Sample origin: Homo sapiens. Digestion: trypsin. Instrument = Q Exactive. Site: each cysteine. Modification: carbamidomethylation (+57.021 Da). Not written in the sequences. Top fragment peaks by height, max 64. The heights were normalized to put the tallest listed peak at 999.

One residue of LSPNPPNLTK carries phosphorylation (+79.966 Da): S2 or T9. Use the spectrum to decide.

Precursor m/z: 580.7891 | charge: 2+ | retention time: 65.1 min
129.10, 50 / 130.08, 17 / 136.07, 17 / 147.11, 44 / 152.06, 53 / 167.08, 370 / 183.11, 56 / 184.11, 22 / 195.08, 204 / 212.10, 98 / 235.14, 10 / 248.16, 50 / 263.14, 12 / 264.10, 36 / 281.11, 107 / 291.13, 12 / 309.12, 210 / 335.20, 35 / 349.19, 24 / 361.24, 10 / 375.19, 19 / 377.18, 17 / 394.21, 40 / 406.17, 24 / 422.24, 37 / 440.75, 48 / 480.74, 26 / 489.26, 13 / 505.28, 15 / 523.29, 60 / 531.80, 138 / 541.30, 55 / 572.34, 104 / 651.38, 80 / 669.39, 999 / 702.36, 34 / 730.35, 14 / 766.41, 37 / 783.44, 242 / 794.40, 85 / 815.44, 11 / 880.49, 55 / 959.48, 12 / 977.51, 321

Fits S2, not T9: y5 at 572.34, y6 at 669.39 and y7 at 783.44. S2 is the modified position, so the peptide reads LS[Phospho]PNPPNLTK.

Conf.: 0.99
Matched peaks:
669.39  y6
783.44  y7
531.80  precursor-H3PO4²⁺
572.34  y5
212.10  internal-PN
651.38  y6-H2O
523.29  internal-PPNLT
183.11  b2-H3PO4
880.49  y8
248.16  y2
129.10  y1-H2O
440.75  y8²⁺
147.11  y1
394.21  b4-H3PO4
422.24  internal-PPNL
766.41  y7-NH3
335.20  y6²⁺
702.36  b7-H3PO4
184.11  internal-PN-CO
130.08  y1-NH3
815.44  b8-H3PO4
361.24  y3